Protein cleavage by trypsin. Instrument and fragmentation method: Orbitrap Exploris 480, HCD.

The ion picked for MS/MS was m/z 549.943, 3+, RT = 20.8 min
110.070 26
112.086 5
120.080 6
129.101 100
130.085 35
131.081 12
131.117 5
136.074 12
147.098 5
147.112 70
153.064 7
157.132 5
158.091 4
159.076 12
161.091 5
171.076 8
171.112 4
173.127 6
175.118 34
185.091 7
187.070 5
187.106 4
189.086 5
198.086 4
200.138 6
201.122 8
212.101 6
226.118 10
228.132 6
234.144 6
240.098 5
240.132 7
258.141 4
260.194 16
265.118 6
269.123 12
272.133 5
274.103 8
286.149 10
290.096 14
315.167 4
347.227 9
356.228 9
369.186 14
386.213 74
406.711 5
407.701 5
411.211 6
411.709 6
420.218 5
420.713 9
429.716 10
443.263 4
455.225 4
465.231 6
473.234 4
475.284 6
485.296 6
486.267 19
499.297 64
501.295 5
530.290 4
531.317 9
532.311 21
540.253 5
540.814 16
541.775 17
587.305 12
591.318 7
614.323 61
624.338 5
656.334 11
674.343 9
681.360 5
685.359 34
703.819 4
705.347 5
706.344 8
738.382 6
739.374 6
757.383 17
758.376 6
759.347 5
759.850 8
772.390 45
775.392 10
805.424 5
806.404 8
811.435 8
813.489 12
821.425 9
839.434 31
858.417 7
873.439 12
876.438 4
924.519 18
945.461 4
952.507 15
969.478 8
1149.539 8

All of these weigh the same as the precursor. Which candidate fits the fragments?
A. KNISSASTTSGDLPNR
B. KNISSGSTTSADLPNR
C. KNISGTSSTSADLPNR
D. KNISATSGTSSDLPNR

Best fit: B

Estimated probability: 0.99
Assigned peaks:
- immonium R-NH3, 112.086
- y1-NH3, 158.091
- y1, 175.118
- b2-NH3, 226.118
- y2-NH3, 272.133
- int SAD, 274.103
- int NIS, 315.167
- b3, 356.228
- y3-NH3, 369.186
- y3, 386.213
- b9-H2O^2, 429.716
- b4, 443.263
- b10-H2O^2, 473.234
- y4, 499.297
- b5, 530.290
- y5, 614.323
- b7-H2O, 656.334
- b7, 674.343
- y6, 685.359
- b8-H2O, 757.383
- y7, 772.390
- b8, 775.392
- y8, 873.439
- b9, 876.438
- b10-H2O, 945.461
- b12, 1149.539